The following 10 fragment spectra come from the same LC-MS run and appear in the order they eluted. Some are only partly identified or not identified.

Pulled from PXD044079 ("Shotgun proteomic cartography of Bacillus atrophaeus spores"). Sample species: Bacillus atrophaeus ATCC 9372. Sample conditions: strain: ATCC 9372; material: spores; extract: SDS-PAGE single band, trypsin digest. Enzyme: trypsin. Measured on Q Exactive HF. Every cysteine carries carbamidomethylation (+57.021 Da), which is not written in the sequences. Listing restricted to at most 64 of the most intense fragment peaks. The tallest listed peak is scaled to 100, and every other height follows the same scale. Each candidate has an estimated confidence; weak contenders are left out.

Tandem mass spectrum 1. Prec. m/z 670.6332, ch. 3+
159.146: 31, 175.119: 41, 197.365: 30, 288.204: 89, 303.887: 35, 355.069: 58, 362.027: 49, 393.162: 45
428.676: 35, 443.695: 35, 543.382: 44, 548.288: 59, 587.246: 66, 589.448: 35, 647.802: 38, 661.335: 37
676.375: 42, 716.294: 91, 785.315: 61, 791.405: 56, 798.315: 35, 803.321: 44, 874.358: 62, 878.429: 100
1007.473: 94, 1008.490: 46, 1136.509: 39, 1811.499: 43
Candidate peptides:
1. M(+15.99)EIGSAE(-18.01)SAEESDKMEIR | 45%
2. M(+15.99)E(-18.01)IGSAESAEESDKMEIR | 20%
3. M(+15.99)EIGS(-18.01)AESAEESDKMEIR | 15%
4. another sequence or form | 20%
The peaks do not settle the modification site.
Fragment assignments (top candidate): 878.429 y7 | 1007.473 y8 | 716.294 b7 | 288.204 y2 | 587.246 b6-H2O | 874.358 b9 | 785.315 b8-H2O | 548.288 y4 | 791.405 y6 | 803.321 b8 | 676.375 y5 | 175.119 y1 | 1136.509 y9 | 647.802 y11^2+

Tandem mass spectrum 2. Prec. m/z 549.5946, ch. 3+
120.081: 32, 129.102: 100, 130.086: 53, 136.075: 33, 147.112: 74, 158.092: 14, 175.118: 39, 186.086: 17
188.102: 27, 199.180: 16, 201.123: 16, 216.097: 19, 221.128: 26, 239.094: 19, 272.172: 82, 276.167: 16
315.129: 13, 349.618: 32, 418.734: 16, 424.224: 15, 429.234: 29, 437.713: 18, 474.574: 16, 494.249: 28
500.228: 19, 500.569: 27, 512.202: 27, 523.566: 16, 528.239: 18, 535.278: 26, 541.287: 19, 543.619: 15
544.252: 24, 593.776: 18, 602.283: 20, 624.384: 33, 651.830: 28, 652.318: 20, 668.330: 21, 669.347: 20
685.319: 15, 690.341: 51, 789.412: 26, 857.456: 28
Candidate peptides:
1. NTEVTDIPDHAVAVK with a calcium ion in place of two protons (+37.947 Da); the site is not settled | 90%
Fragment assignments: 129.102 y1-H2O | 147.112 y1 | 130.086 y1-NH3 | 624.384 y6 | 429.234 internal-VTDI | 651.830 y12^2+ | 494.249 y9^2+ | 188.102 a2 | 602.283 y11^2+ | 216.097 b2 | 437.713 y8^2+ | 528.239 b5-NH3 | 593.776 y11-NH3^2+

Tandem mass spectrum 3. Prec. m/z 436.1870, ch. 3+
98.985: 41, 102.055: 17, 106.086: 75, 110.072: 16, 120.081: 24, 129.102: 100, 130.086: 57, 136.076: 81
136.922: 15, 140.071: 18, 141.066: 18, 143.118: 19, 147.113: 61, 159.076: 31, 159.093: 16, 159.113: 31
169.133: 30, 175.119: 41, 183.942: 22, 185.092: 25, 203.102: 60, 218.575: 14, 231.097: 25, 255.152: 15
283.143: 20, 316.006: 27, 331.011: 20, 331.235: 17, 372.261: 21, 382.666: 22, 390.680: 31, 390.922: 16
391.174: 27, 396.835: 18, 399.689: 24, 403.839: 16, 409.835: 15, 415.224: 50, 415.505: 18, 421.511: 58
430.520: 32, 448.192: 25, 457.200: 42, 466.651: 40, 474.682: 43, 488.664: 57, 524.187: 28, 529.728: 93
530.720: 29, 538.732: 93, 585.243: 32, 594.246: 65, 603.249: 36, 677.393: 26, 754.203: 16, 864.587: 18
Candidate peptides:
1. TEYDQVSDALK with a calcium ion in place of two protons (+37.947 Da) (unlocalised) | 90%
Fragment assignments: 129.102 y1-H2O | 529.728 y9-H2O^2+ | 538.732 y9^2+ | 136.076 imm Y | 594.246 y10-H2O^2+ | 147.113 y1 | 203.102 a2 | 130.086 y1-NH3 | 457.200 y8^2+ | 603.249 y10^2+ | 390.680 y7-H2O^2+ | 391.174 y7-NH3^2+ | 448.192 y8-H2O^2+ | 231.097 b2 | 399.689 y7^2+ | 331.235 y3 | 102.055 imm E

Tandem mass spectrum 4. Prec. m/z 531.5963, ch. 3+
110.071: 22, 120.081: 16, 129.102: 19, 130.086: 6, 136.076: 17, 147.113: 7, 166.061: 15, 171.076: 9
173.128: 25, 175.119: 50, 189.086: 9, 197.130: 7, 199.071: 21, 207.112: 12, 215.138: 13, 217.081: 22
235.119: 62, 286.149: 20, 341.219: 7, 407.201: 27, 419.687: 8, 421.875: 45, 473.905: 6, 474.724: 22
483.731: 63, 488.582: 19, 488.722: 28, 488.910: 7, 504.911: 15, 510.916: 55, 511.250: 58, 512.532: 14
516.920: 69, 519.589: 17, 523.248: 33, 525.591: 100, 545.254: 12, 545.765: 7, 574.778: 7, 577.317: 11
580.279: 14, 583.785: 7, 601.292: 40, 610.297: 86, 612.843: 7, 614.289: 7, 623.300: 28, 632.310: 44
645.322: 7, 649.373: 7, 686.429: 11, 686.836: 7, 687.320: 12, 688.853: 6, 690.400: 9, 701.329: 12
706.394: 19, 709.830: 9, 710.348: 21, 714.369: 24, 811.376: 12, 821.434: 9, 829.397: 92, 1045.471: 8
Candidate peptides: no confident match

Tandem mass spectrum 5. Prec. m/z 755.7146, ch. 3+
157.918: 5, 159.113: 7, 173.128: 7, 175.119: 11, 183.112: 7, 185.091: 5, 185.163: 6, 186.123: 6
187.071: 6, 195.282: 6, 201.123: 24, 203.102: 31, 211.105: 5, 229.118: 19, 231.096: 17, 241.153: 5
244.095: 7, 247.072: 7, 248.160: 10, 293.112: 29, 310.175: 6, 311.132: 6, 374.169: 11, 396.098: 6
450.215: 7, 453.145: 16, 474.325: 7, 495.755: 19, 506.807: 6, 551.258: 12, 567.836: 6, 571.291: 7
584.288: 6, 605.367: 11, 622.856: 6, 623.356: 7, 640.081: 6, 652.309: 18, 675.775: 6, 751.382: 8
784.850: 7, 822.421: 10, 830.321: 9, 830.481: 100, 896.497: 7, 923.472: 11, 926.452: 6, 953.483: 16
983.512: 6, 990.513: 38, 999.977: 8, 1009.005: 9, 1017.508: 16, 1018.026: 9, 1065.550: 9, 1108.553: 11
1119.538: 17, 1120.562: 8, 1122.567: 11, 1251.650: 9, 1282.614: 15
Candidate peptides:
1. TEQDVEQALKAGATAVTTSDTK picked at isotope +1 | 90%
Calculated monoisotopic mass: 2263.1179 Da | Cleavages seen: 10 of 21 | Order not shown by the fragments: T1-E2, D4-K10, A11-A13, S19-D20, T21-K22
Fragment assignments: 203.102 a2 | 652.309 y6 | 231.096 b2 | 1017.508 y20^2+ | 953.483 y19^2+ | 551.258 y5 | 923.472 y9 | 1122.567 y12 | 248.160 y2 | 822.421 y8 | 1009.005 b20^2+ | 999.977 b20-H2O^2+ | 751.382 y7 | 450.215 y4

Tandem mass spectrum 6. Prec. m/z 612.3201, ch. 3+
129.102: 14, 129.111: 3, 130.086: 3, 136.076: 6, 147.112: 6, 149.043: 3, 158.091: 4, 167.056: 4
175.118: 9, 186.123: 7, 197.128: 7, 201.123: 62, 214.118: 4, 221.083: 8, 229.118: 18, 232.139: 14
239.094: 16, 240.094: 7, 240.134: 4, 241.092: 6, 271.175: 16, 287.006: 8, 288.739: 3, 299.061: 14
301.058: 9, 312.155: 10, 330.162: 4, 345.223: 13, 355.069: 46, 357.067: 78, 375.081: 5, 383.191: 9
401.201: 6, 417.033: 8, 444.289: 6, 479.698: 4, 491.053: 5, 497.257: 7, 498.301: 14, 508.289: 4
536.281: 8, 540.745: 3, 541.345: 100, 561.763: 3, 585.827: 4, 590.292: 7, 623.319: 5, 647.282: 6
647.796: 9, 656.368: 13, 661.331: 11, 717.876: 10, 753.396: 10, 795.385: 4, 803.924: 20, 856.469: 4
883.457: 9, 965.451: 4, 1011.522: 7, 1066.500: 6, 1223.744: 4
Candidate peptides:
1. DLTAIAKEDSLDPVIGR + a sodium ion in place of a proton (+21.982 Da) (site open) | 90%
Fragment assignments: 541.345 y5 | 201.123 a2 | 803.924 y15^2+ | 229.118 b2 | 271.175 y5^2+ | 232.139 y2 | 656.368 y6 | 345.223 y3 | 661.331 y12^2+ | 753.396 y14^2+ | 717.876 y13^2+ | 312.155 b3-H2O | 175.118 y1 | 383.191 b4-H2O | 647.796 b12^2+ | 536.281 y15^3+ | 497.257 y9^2+ | 590.292 b11^2+ | 197.128 internal-PV | 1066.500 b10 | 401.201 b4 | 444.289 y4 | 330.162 b3 | 158.091 y1-NH3 | 561.763 y10^2+ | 129.111 imm R

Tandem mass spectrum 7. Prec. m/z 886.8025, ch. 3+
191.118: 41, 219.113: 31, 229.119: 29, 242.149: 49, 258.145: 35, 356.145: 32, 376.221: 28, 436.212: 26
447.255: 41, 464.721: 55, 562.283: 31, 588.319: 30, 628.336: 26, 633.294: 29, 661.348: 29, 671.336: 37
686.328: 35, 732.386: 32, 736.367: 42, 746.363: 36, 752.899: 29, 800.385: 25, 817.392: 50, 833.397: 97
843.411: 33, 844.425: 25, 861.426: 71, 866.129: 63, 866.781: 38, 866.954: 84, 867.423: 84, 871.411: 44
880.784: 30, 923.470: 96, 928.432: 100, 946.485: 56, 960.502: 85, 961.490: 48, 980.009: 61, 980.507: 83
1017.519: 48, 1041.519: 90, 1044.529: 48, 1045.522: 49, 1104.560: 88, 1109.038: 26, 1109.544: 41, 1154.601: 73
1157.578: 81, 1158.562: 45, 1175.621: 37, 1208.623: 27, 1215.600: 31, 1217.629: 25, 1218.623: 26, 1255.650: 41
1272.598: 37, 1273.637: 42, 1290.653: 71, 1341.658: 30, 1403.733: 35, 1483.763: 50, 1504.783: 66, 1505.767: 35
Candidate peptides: none found

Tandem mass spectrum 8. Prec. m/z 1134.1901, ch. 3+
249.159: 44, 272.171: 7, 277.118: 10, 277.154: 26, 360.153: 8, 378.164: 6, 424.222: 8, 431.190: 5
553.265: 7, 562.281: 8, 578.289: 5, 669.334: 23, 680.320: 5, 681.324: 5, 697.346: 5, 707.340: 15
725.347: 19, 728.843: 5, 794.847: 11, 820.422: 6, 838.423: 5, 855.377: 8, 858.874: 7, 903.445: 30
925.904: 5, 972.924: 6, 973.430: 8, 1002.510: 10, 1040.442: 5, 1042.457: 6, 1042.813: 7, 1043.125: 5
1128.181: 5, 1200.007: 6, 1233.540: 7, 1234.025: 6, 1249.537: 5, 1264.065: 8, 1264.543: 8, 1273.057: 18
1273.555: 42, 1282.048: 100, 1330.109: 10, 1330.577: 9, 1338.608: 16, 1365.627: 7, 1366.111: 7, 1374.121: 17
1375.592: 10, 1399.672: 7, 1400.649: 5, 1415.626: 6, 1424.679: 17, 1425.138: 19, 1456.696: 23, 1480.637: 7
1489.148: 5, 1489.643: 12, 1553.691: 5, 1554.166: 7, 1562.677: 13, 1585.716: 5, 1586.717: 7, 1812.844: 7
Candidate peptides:
1. YIFETALPGSLENDQVEGPNGEVPHPFSYR + a potassium ion in place of a proton (+37.956 Da) (site open) | 90%
Fragment assignments: 1282.048 y23^2+ | 249.159 a2 | 1273.555 y23-NH3^2+ | 903.445 y7 | 277.154 b2 | 669.334 y5 | 1456.696 y13 | 725.347 b6 | 1273.057 y23-H2O^2+ | 1374.121 y25^2+ | 1338.608 y24^2+ | 707.340 b6-H2O | 1562.677 y28^2+ | 1489.643 y27^2+ M+1 | 1330.109 y24-NH3^2+ | 1002.510 y8 | 277.118 internal-FE | 360.153 internal-FET-H2O | 424.222 b3 | 1554.166 y28-NH3^2+ | 1480.637 y27-NH3^2+ | 553.265 b4 | 1365.627 y25-NH3^2+ | 1399.672 y12 | 1812.844 y16 | 1233.540 y22^2+ | 1586.717 y14 M+1 | 378.164 internal-FET | 1415.626 y26-H2O^2+ | 820.422 b7-H2O | 1489.148 y27^2+ | 838.423 b7 | 1585.716 y14 | 1128.181 p-H2O^3+ | 1040.442 y18^2+ | 1553.691 y28-H2O^2+ | 728.843 y13^2+

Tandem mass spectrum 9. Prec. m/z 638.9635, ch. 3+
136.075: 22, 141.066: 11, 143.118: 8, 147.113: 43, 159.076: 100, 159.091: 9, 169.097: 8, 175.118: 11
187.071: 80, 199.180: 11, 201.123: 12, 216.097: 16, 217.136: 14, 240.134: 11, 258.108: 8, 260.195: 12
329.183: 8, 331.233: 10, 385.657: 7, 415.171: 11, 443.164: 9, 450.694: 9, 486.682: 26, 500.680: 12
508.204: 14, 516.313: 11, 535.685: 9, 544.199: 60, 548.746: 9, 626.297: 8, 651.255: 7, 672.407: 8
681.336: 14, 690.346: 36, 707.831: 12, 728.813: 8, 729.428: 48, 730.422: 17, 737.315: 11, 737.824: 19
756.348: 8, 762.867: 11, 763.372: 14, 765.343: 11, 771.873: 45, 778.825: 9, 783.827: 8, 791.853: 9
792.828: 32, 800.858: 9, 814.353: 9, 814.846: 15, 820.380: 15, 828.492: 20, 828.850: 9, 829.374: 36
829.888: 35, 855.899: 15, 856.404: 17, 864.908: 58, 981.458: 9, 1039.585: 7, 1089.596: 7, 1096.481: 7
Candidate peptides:
1. DAADYGLIDDVGGVGQAIK, carrying a calcium ion in place of two protons (+37.947 Da) at an undetermined site | 90%
Fragment assignments: 159.076 a2 | 187.071 b2 | 864.908 y17^2+ | 729.428 y8 | 771.873 y15^2+ | 147.113 y1 | 690.346 y14^2+ | 136.075 imm Y | 828.492 y9 | 856.404 y17-NH3^2+ | 820.380 y16-H2O^2+ | 855.899 y17-H2O^2+ | 763.372 y15-NH3^2+ | 681.336 y14-H2O^2+ | 260.195 y2 | 762.867 y15-H2O^2+ | 516.313 y5 | 331.233 y3 | 548.746 y11^2+ | 981.458 y10 | 672.407 y7 | 258.108 b3 | 1096.481 y11

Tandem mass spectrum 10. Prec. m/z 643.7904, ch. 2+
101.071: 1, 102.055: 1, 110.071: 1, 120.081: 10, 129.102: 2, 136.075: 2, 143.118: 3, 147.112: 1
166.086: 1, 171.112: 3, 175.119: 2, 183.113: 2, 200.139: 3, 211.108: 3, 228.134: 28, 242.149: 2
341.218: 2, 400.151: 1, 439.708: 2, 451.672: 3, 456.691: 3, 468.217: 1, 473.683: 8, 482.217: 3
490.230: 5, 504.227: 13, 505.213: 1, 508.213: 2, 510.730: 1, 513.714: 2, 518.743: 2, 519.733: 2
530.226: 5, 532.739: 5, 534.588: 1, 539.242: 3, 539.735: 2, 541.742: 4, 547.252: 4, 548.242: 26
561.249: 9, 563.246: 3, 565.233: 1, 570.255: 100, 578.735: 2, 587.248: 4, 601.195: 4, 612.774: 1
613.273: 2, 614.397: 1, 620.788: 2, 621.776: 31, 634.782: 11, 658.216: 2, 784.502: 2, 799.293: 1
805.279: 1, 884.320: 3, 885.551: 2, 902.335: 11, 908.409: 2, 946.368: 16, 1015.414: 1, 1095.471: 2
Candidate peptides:
1. LNIPFTPGEGGF plus a calcium ion in place of two protons (+37.947 Da), site not determined | 40%
2. another sequence or form | 60%
Fragment assignments: 228.134 b2 | 946.368 y9 | 634.782 p-H2O^2+ | 120.081 imm F | 601.195 y6 | 200.139 a2 | 211.108 b2-NH3 | 341.218 b3 | 166.086 y1